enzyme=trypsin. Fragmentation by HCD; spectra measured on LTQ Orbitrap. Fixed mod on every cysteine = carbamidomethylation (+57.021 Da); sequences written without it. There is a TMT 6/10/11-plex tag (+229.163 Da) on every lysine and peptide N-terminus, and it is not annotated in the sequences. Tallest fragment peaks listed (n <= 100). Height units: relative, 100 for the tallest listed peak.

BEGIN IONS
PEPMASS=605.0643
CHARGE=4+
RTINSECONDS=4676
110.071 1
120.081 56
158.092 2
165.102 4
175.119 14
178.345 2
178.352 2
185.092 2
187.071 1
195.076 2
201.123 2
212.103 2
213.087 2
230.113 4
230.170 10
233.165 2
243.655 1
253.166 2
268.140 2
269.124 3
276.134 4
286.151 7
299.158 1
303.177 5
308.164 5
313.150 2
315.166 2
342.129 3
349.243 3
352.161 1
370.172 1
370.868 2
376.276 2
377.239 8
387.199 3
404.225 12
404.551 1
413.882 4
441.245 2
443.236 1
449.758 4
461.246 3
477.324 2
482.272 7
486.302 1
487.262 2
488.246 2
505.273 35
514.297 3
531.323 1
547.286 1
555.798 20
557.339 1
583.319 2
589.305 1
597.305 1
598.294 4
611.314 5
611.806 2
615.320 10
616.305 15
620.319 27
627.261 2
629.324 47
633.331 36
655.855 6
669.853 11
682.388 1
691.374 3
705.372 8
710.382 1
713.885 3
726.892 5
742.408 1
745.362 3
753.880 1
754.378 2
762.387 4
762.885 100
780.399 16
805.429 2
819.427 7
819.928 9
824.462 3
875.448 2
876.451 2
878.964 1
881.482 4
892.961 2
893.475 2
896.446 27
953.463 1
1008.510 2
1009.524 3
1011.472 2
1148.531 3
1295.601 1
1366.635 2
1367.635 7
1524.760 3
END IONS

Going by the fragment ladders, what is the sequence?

With a charge of 4+, the precursor at m/z 605.0643 amounts to 2416.228 Da as a neutral molecule.

y-ion ladder, read starting at the C-terminus, from H2O plus a proton (19.018):
y1 175.119: +156.101 = R
y2 303.177: +128.058 = Q
y3 404.225: +101.048 = T
y4 505.273: +101.048 = T
y5 633.331: +128.058 = Q
y6 780.399: +147.068 = F
y7 893.475: +113.076 = L/I
y8 1008.510: +115.035 = D
End of the y ladder to MH+: 1408.73 = a gap (residues unknown)

b ladder as read from the N-terminus, with a proton (1.007) as the base:
b1 377.239: +376.232 = F with the terminal +229.16
b2 514.297: +137.058 = H
b3 629.324: +115.027 = D
b4 742.408: +113.084 = L/I
b 1524.760: +782.352 = a gap (residues unknown)

Joining the ladders at b 742.408 and y 1008.510: 667.32 = a gap (residues unknown)

The steps fix FHDL[gap 667.32]DLFQTTQR, where a mass stands for residues that they leave open. Any L could be I.

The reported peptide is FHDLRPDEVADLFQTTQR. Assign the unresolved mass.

667.32 Da is RPDEVA, whose residues add up to 667.329.
The whole peptide comes to 2416.234 Da, against 2416.228 measured.

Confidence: 99%
Fragment annotation:
mz,ion
762.89,b11++
120.08,imm. F
629.32,b3
633.33,y5
505.27,y4
620.32,b8++
555.80,b7++
780.40,y6
616.31,y5-NH3
175.12,y1
404.23,y3
669.85,b9++
230.17,tag ion
615.32,y5-H2O
819.93,b12++ isotope
705.37,b10++
377.24,b1
819.43,b12++
482.27,int. DLRP
286.15,y2-NH3
303.18,y2
308.16,y5-H2O++
611.31,b3-H2O
449.76,b5++
762.39,y6-H2O
413.88,b8+++
230.11,int. QT
276.13,int. FQ
881.48,b5-NH3
349.24,a1
514.30,b2
1524.76,b11
342.13,int. PDE
387.20,y3-NH3
893.48,y7
213.09,int. PD
212.10,int. QT-H2O
876.45,y7-NH3
158.09,y1-NH3
611.81,b8-NH3++
370.87,b7+++
1008.51,y8
185.09,int. PD-CO
441.25,b5-NH3++
488.25,y4-NH3
627.26,int. PDEVAD
892.96,b13++
487.26,y4-H2O
315.17,b3++
754.38,b11-NH3++
187.07,int. AD
742.41,b4
547.29,b7-NH3++
753.88,b11-H2O++
486.30,a2
110.07,imm. H